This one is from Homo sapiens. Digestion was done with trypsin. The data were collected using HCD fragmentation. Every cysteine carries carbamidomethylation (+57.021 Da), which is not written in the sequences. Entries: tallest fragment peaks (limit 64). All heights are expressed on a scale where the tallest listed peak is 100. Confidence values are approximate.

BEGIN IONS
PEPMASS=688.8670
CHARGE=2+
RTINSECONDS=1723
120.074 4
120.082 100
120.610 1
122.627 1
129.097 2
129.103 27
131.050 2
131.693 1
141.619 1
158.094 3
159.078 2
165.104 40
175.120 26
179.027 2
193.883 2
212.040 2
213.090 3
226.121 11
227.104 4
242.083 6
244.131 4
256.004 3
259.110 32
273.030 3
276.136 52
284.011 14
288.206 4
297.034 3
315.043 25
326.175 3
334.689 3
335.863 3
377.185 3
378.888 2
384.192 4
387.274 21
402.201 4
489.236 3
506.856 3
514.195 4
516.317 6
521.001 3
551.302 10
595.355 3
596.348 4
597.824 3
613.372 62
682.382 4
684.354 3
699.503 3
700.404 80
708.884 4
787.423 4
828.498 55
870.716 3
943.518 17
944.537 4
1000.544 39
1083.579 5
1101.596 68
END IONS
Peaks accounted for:
y1: 175.12
y2: 288.21
y3: 387.27
y4: 516.32
y5: 613.37
y6: 700.40
y7: 828.50
y9: 1000.54
y10: 1101.60
y10^2+: 551.30
b2: 276.14
b3: 377.19
y1-17: 158.09
y5-18: 595.36
y5-17: 596.35
y10-18: 1083.58
b2-17: 259.11
internal-TG: 159.08
internal-PE: 227.10
internal-N[Deamidated]K: 244.13
internal-PEV: 326.18
internal-TGN[Deamidated]K: 402.20
imm. F: 120.08
Peptide candidates:
1. FQTGN[Deamidated]KSPEVLR - 99%
Mods: deamidation on N5
Formula: C60H97N17O20
Theoretical neutral mass: 1375.7096 Da
Source protein: Chloride channel CLIC-like protein 1 (CLCC1, Q96S66)
Taxon: Homo sapiens
Residues the ladder does not order: F1-Q2, G4-N5